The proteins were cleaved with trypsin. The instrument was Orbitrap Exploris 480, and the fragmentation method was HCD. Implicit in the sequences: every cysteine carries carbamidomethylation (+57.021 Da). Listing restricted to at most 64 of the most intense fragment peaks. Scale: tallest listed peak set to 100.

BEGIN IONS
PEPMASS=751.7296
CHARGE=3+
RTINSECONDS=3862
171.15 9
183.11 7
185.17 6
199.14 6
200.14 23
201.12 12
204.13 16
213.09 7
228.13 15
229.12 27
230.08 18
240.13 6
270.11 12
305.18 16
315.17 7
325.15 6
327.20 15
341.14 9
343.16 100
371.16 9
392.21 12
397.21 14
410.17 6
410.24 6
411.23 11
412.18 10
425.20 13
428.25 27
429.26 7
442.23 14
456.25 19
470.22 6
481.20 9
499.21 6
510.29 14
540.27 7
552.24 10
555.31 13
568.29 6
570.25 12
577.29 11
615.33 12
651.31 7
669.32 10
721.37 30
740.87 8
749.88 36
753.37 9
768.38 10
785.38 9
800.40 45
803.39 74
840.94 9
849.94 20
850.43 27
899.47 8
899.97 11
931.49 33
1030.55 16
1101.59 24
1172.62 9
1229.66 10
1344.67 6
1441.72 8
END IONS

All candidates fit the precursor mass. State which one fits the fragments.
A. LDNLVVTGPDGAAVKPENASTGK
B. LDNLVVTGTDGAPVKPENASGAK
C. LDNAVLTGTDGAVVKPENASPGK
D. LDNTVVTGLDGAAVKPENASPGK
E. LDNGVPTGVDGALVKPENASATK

A, peptide LDNLVVTGPDGAAVKPENASTGK. Compare the matched b and y ions: 22 for A, 10 for B, 4 for C, 5 for D and 2 for E.

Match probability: 0.99
Fragment assignments: internal VV-CO at 171.15, internal VV at 199.14, internal NL-CO at 200.14, a2 at 201.12, y2 at 204.13, internal PD at 213.09, internal NL at 228.13, b2 at 229.12, internal DN at 230.08, internal GPD at 270.11, y3 at 305.18, a3 at 315.17, b3-H2O at 325.15, internal NLV at 327.20, internal PEN at 341.14, b3 at 343.16, internal TGPD at 371.16, y4 at 392.21, internal PENA at 412.18, a4 at 428.25, internal DNLV at 442.23, b4 at 456.25, internal PENAS at 499.21, b5 at 555.31, y6 at 577.29, y13 2+ at 615.33, y15 2+ at 721.37, y16-H2O 2+ at 740.87, y16 2+ at 749.88, y8-H2O at 785.38, y17 2+ at 800.40, y8 at 803.39, y18-H2O 2+ at 840.94, y18 2+ at 849.94, y19 2+ at 899.47, y19 2+ 13C at 899.97, y9 at 931.49, y10 at 1030.55, y11 at 1101.59, y12 at 1172.62, y13 at 1229.66, y14 at 1344.67, y15 at 1441.72